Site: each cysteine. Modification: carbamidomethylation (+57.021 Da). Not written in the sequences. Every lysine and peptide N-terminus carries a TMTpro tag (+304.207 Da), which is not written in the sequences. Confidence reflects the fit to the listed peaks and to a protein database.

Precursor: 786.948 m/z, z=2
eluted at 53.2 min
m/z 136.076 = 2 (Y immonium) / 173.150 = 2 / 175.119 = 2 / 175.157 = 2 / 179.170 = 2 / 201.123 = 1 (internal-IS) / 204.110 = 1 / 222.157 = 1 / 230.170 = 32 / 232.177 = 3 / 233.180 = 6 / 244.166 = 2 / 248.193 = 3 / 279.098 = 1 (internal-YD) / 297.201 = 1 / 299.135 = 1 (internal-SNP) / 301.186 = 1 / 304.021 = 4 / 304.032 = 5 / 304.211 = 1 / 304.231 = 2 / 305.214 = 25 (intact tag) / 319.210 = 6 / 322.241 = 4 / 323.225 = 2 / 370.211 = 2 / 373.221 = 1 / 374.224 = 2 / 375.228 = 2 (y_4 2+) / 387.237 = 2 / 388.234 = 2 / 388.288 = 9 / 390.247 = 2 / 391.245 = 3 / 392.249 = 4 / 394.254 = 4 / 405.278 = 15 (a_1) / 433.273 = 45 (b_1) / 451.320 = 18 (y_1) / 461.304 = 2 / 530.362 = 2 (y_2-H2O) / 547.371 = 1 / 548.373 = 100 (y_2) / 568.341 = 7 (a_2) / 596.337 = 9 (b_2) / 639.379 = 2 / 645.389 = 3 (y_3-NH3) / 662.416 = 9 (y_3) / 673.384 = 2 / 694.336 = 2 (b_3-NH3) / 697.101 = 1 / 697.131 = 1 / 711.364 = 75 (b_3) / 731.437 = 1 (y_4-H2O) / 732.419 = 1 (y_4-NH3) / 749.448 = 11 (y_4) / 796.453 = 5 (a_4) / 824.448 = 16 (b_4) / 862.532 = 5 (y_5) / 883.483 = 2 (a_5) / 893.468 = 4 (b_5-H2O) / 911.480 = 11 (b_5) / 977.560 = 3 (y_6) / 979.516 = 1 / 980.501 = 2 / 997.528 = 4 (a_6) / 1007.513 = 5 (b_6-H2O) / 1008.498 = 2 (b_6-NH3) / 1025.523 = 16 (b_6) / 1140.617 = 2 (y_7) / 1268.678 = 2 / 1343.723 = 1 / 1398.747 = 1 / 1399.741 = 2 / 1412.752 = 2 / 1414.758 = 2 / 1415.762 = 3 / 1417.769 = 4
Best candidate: QYDISNPK - confident
Formula: C58[13C]14H115N13[15N]4O21
Monoisotopic mass: 1571.8805 Da
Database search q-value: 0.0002
From protein: Methanethiol oxidase (Selenbp1, Q8VIF7)
Organism: Rattus norvegicus
Residues the ladder does not order: none

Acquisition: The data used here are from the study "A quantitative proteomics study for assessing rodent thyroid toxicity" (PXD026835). The sample is from Rattus norvegicus. The sample: strain: Wistar (RjHan:WI), male; material: liver; fraction: 1. Proteolysis was carried out with trypsin. Fragmentation: HCD; instrument: Q Exactive HF.